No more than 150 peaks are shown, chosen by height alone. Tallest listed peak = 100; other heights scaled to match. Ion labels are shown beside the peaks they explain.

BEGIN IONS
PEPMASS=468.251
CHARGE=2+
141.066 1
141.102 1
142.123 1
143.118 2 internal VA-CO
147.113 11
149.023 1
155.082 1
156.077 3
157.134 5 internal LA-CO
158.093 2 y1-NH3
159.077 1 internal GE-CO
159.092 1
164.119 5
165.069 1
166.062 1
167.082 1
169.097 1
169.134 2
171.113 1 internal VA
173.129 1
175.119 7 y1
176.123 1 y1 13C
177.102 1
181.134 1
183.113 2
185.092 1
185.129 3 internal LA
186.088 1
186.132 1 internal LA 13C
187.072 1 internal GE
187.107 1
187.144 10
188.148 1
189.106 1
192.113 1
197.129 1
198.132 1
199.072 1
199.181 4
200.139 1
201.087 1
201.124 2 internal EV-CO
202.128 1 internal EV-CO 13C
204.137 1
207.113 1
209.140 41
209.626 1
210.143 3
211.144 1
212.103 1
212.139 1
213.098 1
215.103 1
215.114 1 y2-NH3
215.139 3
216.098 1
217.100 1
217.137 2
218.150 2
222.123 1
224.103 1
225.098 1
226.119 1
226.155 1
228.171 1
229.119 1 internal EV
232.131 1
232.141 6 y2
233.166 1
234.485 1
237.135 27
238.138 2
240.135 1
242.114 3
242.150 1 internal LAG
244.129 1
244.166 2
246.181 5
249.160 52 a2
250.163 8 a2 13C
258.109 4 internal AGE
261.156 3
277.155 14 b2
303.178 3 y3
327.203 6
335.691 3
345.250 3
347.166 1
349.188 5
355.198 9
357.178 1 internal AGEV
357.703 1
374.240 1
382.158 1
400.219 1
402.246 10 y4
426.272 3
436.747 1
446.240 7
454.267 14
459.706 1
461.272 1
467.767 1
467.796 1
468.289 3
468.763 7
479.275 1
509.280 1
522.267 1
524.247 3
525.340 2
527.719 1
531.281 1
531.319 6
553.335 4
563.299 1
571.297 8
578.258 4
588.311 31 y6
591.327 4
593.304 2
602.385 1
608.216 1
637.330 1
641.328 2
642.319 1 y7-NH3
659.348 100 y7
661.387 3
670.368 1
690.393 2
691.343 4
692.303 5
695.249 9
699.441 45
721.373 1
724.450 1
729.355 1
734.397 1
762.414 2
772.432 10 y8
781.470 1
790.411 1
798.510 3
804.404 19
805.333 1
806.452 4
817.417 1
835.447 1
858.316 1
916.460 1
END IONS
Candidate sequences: {"YLAGEVAGR": "99%"}
Modified residues: none; Monoisotopic mass: 934.4872 Da; Share of listed intensity explained: 41%; Backbone bonds with an ion: 7 of 8; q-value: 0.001

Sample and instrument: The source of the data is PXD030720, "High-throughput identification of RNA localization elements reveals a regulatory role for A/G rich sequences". This one is from Mus musculus. Experimental condition: material: RNA pull-down eluate from differentiated neuronal cell lysate; extract: desthiobiotinylated RNA affinity purification. The proteins had been digested by trypsin. The mass spectrometer was Q Exactive HF. Charge deconvolution was applied to those fragments whose charge was readable.